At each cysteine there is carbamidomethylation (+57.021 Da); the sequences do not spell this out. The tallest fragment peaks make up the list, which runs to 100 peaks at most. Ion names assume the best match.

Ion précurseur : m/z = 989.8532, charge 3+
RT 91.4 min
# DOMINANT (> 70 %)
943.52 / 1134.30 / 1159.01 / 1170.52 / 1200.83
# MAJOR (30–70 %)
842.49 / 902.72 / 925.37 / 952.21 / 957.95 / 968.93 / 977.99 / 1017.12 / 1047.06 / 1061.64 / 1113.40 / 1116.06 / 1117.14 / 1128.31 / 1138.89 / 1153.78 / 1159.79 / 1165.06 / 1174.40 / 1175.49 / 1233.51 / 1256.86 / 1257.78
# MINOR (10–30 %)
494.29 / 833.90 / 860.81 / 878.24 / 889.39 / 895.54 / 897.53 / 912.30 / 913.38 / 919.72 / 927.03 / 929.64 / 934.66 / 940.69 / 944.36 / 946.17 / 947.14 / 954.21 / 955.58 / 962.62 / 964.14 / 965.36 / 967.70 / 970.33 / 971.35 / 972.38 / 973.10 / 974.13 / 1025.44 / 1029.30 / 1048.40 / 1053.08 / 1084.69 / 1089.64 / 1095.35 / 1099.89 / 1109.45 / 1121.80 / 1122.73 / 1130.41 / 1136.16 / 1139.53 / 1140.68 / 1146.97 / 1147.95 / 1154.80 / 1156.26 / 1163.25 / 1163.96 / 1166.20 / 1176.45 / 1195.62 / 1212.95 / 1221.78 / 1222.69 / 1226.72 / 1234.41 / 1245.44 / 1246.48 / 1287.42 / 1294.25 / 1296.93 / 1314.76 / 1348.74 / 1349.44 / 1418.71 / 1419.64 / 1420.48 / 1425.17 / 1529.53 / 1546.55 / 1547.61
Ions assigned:
- 925.37: y8
- 897.53: y15^2+
- 1047.06: y18^2+ +LAD
- 1165.06: y20^2+ +HV
- 1221.78: y21^2+ +I
- 1314.76: y23^2+ +SV
- 952.21: y25^3+ +PQ
- 1348.74: b25^2+
Top candidate: GGPQSVIHVLADEVQHCQSILNSLLPR (strong, 90%)
PTMs: only the fixed ones; Mass error: -0.6 ppm; Explained intensity: 8%; Backbone bonds with an ion: 8 of 26; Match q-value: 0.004; Order taken from the database: P3-Q4, S5-V6, H8-V9, L10-D12, E13-S19, I20-L25, P26-R27

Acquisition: The protease used was trypsin. Fragmentation method: CID. Fragment tolerance: 0.5 m/z.